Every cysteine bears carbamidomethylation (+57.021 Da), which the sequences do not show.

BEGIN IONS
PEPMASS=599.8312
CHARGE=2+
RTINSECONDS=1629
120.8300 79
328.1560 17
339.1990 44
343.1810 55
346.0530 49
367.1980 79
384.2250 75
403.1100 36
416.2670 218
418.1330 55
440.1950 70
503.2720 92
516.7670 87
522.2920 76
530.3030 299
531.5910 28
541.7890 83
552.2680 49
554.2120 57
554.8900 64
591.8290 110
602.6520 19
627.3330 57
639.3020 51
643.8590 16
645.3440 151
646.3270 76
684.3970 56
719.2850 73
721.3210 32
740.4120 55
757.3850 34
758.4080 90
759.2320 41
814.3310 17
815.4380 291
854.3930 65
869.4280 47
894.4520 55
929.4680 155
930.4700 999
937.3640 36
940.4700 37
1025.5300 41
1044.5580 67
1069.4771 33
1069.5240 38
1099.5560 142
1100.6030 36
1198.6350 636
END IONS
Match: VGLNGIDNGAIR (confidence 0.99)
Elemental formula: C50H87N17O17
Calculated monoisotopic mass: 1197.6466 Da
Mass error: +1.1 ppm
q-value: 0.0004
Protein match: Acyl-coenzyme A oxidase (CHLRE_05g232002v5, A0A2K3DRX6)
Residues: 276-287
Stretches of unproven order: V1-L3, G9-R12
Peak assignments:
- b4-NH3, 367.20
- b4, 384.23
- y4, 416.27
- y5, 530.30
- y11-NH3 2+, 541.79
- y6-H2O, 627.33
- y6, 645.34
- y7-H2O, 740.41
- y7, 758.41
- y8, 815.44
- y9, 929.47
- y10-NH3, 1025.53

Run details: The sample comes from Chlamydomonas reinhardtii. Recorded for this sample: material: purified mitochondria; extract: immunoprecipitation eluate. enzyme=trypsin. These spectra were measured on Q Exactive.